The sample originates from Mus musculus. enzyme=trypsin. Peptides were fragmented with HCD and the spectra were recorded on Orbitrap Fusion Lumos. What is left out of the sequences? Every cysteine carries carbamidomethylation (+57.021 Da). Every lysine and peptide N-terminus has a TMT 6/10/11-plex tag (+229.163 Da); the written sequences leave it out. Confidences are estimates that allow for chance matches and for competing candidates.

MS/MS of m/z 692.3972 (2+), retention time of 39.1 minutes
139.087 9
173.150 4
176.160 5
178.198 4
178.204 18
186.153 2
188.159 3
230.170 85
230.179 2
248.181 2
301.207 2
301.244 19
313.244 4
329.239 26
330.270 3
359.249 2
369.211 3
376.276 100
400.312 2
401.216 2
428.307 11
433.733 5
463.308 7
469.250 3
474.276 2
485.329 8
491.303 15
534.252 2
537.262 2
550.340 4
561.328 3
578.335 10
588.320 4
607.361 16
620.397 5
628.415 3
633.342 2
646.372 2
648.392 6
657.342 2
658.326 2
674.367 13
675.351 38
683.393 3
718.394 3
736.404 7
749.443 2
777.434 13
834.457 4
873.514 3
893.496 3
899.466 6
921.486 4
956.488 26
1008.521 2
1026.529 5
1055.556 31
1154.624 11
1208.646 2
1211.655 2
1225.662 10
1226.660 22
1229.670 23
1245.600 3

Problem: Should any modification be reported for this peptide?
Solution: No modification to report.

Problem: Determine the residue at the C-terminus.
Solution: It is lysine (K).

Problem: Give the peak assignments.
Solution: {"whole tag": 230.170, "a_1": 301.244, "b_1": 329.239, "y_1-NH3": 359.249, "y_1": 376.276, "a_2": 400.312, "b_2": 428.307, "y_2": 463.308, "b_3": 485.329, "y_3": 550.340, "y_4": 607.361, "a_4": 620.397, "b_4": 648.392, "precursor-H2O++": 683.393, "y_5-H2O": 718.394, "y_5": 736.404, "a_5": 749.443, "b_5": 777.434, "b_6": 834.457, "a_7": 893.496, "y_6": 899.466, "b_7": 921.486, "y_7": 956.488, "b_8": 1008.521, "y_8": 1055.556}

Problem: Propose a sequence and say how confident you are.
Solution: {"VVGYEGSSK": "99%"}

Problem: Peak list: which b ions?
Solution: b1, b2, b3, b4, b5, b6, b7 and b8.